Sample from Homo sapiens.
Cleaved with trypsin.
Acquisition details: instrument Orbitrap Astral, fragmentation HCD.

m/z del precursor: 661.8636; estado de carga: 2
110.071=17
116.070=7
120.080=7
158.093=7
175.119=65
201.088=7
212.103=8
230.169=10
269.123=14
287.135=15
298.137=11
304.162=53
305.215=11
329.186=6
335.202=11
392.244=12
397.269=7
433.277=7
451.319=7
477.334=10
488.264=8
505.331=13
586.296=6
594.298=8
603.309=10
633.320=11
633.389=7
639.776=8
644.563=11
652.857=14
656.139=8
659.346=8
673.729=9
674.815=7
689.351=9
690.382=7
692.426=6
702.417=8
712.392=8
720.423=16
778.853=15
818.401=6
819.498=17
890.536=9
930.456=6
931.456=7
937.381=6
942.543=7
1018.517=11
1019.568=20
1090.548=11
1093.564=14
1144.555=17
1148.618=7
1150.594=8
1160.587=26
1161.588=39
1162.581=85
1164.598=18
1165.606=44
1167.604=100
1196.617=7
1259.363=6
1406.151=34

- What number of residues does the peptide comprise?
  Number of residues: 9.

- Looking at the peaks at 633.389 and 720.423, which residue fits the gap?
  The peaks are 87.034 apart, matching serine (S) with residue mass 87.032.

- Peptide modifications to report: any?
  Yes. Mods: a TMTpro tag on the N-terminus.

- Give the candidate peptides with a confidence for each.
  {"[+304.2071]-SLQSVAEER": "99%"}

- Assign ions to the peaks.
  m/z 158.093: y1-NH3
m/z 175.119: y1
m/z 287.135: y2-NH3
m/z 304.162: y2
m/z 305.215: intact tag
m/z 392.244: b1
m/z 477.334: a2
m/z 505.331: b2
m/z 603.309: y5
m/z 633.389: b3
m/z 652.857: precursor-H2O 2+
m/z 692.426: a4
m/z 702.417: b4-H2O
m/z 720.423: b4
m/z 818.401: y7
m/z 819.498: b5
m/z 890.536: b6
m/z 1019.568: b7
m/z 1148.618: b8

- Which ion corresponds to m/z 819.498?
  m/z 819.498, ion b5, the first 5 residues (SLQSV), charge 1+.

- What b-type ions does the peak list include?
  b1, b2, b3, b4, b5, b6, b7 and b8.

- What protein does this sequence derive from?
  Large ribosomal subunit protein eL15 (RPL15, P61313), residues 97 to 105.